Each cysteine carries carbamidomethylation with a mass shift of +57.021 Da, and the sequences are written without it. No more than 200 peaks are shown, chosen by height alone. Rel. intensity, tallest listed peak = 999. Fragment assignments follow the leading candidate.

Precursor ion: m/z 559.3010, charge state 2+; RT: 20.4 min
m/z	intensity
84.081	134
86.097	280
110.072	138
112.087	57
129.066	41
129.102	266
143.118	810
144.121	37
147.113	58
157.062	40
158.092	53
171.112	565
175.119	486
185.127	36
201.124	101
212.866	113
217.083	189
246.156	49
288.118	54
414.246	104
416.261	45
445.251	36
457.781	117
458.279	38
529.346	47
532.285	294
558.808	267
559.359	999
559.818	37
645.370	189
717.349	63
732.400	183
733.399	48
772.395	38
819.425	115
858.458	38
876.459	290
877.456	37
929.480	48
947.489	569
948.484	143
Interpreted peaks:
86.10 → immonium L/I
112.09 → immonium R-NH3
129.07 → int(AG)
143.12 → a2+
144.12 → a2+ iso1
158.09 → y1-NH3+
171.11 → b2+
175.12 → y1+
201.12 → int(SL)
246.16 → y2+
445.25 → y4+
532.29 → y5+
645.37 → y6+
732.40 → y7+
733.40 → y7+ iso1
819.43 → y8+
876.46 → y9+
877.46 → y9+ iso1
929.48 → y10-H2O+
947.49 → y10+
948.48 → y10+ iso1
Top candidate: AVAGSSLSQAAR, probability 0.99
Elemental formula: C45H80N16O17
Calculated monoisotopic mass: 1116.5887 Da
Precursor mass error: -1.2 ppm
Matched intensity: 61%
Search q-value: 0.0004
Source protein: Lipid A ABC exporter family, fused ATPase and inner membrane subunits (HYPDE_35863, N0B5L6)
Precursor neutral mass: 1116.587 Da
Stretches of unproven order: A1-V2, Q9-A10

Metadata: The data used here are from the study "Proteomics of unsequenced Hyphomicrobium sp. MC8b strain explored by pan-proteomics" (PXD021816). Biological source: Hyphomicrobium sp. MC8b. Experimental condition: strain: MC8b; material: cells; medium: mineral minimal medium; time: exponential phase; genome: PRJEB40967. The peptides result from digestion with trypsin. The spectra were recorded on Q Exactive HF.